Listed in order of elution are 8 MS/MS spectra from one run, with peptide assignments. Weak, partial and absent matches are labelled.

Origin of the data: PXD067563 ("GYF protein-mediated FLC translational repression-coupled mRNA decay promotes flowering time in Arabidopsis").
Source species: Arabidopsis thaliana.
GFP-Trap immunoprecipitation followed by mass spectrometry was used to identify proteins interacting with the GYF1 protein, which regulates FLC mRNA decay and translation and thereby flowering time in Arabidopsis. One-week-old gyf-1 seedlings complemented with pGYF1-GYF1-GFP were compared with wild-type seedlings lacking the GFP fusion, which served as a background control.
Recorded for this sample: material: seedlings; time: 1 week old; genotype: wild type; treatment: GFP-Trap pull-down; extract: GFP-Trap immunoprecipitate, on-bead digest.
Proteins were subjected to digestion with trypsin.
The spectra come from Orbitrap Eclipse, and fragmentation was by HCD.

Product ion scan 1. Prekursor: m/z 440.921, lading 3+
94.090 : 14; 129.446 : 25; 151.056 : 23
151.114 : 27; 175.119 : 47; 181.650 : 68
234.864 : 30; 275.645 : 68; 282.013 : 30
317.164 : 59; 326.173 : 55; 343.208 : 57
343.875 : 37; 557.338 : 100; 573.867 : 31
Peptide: RHQQTITIPAR
Posterior probability: 0.90
Not ruled out: none found
Modified residues: none | Calculated mass: 1319.7422 Da | Measured neutral mass: 1319.741 Da
Labelled peaks: 175.119: y1+, 275.645: b4++, 317.164: b5-H2O++, 326.173: b5++, 343.208: y3+, 557.338: y5+

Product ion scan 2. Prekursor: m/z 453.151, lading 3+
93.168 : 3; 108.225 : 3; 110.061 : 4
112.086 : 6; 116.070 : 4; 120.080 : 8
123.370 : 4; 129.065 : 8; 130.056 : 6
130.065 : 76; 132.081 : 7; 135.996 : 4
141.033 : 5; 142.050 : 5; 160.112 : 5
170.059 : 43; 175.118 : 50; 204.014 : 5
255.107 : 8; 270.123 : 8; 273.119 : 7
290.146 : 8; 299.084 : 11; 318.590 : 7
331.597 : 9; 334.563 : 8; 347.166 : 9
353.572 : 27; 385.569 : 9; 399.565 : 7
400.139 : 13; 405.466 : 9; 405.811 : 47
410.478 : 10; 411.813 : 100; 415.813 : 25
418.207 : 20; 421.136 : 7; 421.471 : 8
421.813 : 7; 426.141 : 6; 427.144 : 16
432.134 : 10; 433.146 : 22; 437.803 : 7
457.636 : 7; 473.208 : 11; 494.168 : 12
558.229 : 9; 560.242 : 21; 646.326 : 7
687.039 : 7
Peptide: no peptide assigned
Measured neutral mass: 1356.431 Da

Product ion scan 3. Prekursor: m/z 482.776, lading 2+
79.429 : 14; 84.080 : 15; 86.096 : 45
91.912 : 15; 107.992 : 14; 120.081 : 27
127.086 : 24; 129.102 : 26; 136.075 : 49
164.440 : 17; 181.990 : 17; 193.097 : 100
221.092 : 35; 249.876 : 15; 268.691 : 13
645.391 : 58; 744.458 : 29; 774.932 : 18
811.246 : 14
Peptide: GYVNASLIK
Posterior probability: 0.60
Not ruled out: none found
Measured neutral mass: 963.537 Da
Labelled peaks: 84.080: Imm-K-NH3, 86.096: Imm-L/I, 129.102: y1-H2O+, 136.075: Imm-Y, 193.097: a2+, 221.092: b2+, 645.391: y6+, 744.458: y7+

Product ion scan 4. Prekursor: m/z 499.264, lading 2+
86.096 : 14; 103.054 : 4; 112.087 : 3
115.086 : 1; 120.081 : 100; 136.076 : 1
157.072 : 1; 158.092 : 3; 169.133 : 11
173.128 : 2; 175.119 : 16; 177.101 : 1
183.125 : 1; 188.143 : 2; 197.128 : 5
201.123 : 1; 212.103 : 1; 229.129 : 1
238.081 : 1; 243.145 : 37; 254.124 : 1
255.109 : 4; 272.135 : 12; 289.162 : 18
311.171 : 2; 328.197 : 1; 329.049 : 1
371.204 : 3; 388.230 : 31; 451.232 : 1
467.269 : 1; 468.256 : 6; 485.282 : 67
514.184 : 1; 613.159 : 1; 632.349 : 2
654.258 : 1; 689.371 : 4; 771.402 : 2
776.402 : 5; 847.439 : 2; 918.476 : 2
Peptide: no confident match
Measured neutral mass: 996.513 Da

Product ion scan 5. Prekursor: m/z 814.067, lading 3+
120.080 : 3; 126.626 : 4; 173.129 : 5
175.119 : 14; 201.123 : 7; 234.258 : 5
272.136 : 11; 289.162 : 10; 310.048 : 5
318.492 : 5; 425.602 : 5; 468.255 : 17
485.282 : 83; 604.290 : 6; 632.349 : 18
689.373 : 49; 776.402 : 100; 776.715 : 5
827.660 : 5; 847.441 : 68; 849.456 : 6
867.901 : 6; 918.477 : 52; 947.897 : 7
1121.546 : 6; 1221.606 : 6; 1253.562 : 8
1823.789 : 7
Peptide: no peptide assigned
Measured neutral mass: 2439.179 Da

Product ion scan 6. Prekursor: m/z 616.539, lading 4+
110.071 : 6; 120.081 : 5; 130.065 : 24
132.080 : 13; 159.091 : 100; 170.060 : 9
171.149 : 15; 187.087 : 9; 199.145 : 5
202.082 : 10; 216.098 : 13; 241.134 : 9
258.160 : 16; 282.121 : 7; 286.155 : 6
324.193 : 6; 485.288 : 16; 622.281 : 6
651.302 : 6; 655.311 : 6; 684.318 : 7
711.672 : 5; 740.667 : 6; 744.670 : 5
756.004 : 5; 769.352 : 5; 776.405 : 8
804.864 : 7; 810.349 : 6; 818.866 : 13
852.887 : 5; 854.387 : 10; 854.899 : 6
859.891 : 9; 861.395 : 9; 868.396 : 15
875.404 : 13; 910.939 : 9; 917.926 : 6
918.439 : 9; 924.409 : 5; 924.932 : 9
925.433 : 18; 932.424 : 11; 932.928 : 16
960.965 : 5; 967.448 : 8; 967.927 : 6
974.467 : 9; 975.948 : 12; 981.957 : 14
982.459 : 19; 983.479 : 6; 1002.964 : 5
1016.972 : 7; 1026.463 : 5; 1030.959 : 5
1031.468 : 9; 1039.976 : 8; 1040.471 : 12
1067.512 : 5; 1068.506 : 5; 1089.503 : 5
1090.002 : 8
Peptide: not identified
Measured neutral mass: 2462.127 Da

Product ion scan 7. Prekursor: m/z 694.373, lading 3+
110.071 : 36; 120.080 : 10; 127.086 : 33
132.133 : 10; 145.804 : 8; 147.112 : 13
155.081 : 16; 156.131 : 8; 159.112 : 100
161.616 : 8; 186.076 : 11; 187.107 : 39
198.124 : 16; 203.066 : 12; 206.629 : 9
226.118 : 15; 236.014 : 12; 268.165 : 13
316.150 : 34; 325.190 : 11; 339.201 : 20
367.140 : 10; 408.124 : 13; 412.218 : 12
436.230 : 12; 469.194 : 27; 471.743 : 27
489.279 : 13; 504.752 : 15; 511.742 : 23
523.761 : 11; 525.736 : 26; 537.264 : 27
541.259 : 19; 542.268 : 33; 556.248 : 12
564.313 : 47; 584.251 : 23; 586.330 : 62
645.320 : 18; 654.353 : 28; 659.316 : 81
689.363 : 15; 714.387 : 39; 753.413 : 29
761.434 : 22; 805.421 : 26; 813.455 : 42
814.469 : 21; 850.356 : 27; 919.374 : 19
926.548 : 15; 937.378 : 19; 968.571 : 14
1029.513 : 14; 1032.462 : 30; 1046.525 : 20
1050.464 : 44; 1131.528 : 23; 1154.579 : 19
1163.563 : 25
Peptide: unknown
Measured neutral mass: 2080.097 Da

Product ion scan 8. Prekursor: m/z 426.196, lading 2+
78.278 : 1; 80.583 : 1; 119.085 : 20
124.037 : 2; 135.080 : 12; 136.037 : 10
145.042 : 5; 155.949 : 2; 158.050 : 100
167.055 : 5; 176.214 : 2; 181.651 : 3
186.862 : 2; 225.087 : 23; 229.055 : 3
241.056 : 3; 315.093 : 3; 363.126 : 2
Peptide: no peptide assigned
Measured neutral mass: 850.377 Da